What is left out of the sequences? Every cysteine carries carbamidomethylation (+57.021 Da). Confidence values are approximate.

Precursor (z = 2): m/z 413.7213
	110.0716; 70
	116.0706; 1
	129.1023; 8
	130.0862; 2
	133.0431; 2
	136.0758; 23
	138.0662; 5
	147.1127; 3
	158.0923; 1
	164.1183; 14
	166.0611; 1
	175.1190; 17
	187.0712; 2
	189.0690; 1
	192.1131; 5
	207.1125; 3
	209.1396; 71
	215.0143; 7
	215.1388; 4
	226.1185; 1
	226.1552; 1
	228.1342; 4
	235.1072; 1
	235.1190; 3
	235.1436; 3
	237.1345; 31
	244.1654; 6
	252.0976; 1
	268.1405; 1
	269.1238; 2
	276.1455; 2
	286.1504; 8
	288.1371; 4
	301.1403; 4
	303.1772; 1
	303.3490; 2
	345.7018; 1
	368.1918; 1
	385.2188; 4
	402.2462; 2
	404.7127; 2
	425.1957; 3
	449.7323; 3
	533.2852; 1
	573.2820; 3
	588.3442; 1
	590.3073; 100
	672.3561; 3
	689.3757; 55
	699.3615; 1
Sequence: HVGMVQR
Confidence: 0.99
Elemental formula: C34H59N13O9S | Explained intensity: 77% | Backbone bonds with an ion: 6 of 6 | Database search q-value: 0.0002
Fragment assignments: [(175.1190, "y1"), (303.1772, "y2"), (402.2462, "y3"), (533.2852, "y4"), (590.3073, "y5"), (689.3757, "y6"), (237.1345, "b2"), (425.1957, "b4"), (158.0923, "y1-NH3"), (286.1504, "y2-NH3"), (385.2188, "y3-NH3"), (573.2820, "y5-NH3"), (276.1455, "b3-H2O"), (209.1396, "a2"), (404.7127, "prec-H2O++"), (189.0690, "int. GM"), (228.1342, "int. VQ"), (288.1371, "int. VGM"), (110.0716, "immonium H")]

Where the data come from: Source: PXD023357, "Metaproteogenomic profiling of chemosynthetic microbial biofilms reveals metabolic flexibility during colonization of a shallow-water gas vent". Sample details: organism: microbial mat metagenome (Epsilon- and Gammaproteobacteria); material: filamentous microbial biofilm; setting: shallow-water marine gas vent, about 3 m depth; extract: total protein, Laemmli buffer and urea, in-gel trypsin digest; method: label-free nanoLC-MS/MS, C18, Q Exactive HF, data-dependent acquisition. The digestion used trypsin.